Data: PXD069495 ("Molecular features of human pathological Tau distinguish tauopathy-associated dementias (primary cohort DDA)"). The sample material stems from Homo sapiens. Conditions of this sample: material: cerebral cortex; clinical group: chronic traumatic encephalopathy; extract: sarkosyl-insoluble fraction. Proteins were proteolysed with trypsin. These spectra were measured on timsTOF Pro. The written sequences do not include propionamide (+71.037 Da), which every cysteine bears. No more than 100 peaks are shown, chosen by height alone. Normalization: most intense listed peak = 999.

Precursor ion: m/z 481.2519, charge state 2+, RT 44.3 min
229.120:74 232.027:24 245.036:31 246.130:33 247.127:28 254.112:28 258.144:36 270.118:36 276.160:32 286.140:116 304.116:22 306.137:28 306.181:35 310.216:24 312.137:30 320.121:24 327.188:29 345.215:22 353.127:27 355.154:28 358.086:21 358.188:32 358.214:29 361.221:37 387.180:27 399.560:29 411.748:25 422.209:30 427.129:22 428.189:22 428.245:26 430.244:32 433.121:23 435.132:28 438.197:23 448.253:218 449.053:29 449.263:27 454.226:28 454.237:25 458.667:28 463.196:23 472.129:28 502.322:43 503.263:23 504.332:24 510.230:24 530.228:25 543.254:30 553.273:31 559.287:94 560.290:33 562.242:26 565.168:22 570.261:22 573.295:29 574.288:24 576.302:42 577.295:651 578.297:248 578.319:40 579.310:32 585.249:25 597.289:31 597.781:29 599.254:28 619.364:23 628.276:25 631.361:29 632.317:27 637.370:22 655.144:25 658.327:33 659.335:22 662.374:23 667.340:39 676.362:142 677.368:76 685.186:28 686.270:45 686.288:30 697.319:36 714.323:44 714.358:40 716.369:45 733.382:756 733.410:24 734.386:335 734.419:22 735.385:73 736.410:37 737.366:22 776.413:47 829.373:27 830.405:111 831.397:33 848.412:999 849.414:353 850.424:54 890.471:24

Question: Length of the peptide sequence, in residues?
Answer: Residues: 9.

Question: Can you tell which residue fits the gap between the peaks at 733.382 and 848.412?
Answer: The gap is 115.030, which matches aspartate (D), residue mass 115.027.

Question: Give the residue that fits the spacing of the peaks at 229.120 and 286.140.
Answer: The gap equals 57.020 and corresponds to glycine (G), which has a residue mass of 57.021.

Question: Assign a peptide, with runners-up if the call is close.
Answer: IDGVESVSR
How sure: confident, 99%
Next best: none close

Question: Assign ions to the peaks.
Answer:
ion	m/z
y8	848.41
y7	733.38
y5	577.30
y8 isotope	849.41
y7 isotope	734.39
y5 isotope	578.30
y4	448.25
y6	676.36
b3	286.14
y8-H2O	830.41
y5-H2O	559.29
y6 isotope	677.37
b2	229.12
y7 2nd isotope	735.39
y8 2nd isotope	850.42
y7-NH3	716.37
y3	361.22
a3	258.14
y5-H2O isotope	560.29
y8-NH3	831.40
y7-H2O++	358.19
y4-H2O	430.24

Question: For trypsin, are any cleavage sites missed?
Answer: Missed cleavages: none.